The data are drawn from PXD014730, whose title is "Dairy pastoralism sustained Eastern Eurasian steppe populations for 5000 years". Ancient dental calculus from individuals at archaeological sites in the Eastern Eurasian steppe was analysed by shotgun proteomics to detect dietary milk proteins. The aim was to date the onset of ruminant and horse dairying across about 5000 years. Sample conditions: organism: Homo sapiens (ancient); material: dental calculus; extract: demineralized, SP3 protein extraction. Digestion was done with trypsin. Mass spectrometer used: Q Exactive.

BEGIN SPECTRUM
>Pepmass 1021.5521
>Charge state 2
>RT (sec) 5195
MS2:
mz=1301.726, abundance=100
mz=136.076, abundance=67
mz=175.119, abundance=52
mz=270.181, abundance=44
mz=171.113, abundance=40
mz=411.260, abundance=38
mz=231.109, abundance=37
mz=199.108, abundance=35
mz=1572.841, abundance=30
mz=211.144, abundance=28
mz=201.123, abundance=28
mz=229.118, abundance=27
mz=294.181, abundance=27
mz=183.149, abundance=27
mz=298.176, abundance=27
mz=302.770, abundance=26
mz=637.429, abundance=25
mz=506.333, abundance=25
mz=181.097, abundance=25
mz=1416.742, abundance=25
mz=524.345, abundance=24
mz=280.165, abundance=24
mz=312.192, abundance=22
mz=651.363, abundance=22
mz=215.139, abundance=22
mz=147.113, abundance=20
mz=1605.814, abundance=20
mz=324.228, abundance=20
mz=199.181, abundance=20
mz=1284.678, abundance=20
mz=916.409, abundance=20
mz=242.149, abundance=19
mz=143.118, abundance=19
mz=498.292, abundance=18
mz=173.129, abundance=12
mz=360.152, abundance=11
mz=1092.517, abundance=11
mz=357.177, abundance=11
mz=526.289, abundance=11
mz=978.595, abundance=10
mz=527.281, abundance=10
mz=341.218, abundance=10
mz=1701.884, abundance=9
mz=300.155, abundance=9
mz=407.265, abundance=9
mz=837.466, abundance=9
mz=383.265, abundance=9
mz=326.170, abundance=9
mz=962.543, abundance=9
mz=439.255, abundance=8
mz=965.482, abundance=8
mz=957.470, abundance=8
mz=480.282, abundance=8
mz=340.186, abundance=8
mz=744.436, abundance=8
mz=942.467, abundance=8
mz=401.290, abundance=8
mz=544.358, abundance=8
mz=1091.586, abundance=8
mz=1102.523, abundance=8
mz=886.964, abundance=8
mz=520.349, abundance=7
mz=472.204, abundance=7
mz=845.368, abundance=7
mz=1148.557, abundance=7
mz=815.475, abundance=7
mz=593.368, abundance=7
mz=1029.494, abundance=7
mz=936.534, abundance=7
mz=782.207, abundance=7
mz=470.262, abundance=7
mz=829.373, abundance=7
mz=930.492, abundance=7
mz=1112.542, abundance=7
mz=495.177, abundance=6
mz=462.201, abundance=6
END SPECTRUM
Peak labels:
  147.113 y1 +K
  544.358 y4 +QLR
  744.436 y6 +AE
  815.475 y7 +A
  962.543 y8 +F
  1091.586 y9 +E
  1301.726 y11 +PL
  651.363 y11^2
  1416.742 y12 +N(deam)
  1572.841 y14 +GV
  1701.884 y15 +E
  886.964 y16^2 +A
  171.113 b2 +GL
  270.181 b3 +V
  341.218 b4 +A
  470.262 b5 +E
  527.281 b6 +G
  143.118 a2
  300.155 internal VAE
  326.170 internal N(deam)PL
  340.186 internal PLE
  357.177 internal VAEG
Assignment: GLVAEGVN(deam)PLEFAAEQLRK
Estimated confidence: high, 99%
Next best: n/a
Molecular formula: C91H148N24O29; Calculated monoisotopic mass: 2041.0844 Da; Backbone bonds with an ion: 13 of 18; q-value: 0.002; Observed mass: 2041.090 Da